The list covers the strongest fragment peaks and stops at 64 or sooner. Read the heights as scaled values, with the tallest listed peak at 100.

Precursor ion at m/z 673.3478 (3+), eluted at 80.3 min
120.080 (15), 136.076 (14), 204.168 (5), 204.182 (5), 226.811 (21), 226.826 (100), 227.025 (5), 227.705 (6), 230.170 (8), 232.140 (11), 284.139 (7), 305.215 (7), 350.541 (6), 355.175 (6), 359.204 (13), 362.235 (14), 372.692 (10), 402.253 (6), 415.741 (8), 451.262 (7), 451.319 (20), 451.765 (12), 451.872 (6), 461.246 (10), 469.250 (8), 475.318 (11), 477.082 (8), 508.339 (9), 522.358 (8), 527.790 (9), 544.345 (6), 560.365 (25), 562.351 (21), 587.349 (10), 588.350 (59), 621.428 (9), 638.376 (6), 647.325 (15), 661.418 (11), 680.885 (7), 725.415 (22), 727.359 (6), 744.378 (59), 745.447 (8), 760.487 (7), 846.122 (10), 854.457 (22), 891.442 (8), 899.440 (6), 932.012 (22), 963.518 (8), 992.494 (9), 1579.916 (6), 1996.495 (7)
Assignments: 120.080 imm. F, 136.076 imm. Y, 232.140 y2, 305.215 cleaved tag, 355.175 PWA internal, 362.235 b1, 372.692 y7^2, 461.246 y5, 475.318 b2, 544.345 b3-18, 562.351 b3, 647.325 y6, 725.415 b4, 744.378 y7, 854.457 b5, 891.442 y8, 992.494 y9
Candidate sequences: {"(tmtpro)-GISYETATFPWAASGR": 0.99}
PTMs: a TMTpro tag on the N-terminus; Theoretical neutral mass: 2017.0230 Da; Matched intensity: 35%; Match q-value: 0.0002; Precursor neutral mass: 2017.022 Da; Order not shown by the fragments: T6-A7, A12-S14, G15-R16

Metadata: The proteins underwent trypsin digestion. Instrument of acquisition: Orbitrap Fusion Lumos.